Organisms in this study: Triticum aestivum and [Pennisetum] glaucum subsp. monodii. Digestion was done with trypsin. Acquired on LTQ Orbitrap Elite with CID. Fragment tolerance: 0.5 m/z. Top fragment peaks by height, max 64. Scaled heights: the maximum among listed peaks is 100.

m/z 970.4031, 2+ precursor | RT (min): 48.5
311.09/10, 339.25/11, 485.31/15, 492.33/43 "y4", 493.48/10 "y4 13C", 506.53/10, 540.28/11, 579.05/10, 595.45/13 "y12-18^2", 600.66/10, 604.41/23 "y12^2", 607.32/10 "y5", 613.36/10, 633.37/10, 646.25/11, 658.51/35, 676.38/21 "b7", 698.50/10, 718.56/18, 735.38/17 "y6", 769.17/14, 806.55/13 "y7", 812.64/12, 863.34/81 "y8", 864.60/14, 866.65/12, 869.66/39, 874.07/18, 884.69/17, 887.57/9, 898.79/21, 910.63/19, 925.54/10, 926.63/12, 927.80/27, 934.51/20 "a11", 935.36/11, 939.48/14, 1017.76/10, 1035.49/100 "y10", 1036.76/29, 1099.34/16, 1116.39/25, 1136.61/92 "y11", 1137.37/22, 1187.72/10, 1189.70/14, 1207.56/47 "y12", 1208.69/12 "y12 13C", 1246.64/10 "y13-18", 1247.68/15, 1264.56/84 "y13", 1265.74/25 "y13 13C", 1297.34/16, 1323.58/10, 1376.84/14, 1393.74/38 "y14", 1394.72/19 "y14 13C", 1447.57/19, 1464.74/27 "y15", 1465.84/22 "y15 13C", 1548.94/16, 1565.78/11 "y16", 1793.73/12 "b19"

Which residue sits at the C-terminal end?
K = lysine.

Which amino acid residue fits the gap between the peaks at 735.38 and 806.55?
gap=71.17; residue=alanine (A); residue mass=71.04

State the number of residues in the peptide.
It contains 20 residues.

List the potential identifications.
GTTDTAEGATGDGAQDSEEK
Confidence in the match: almost certain, 99%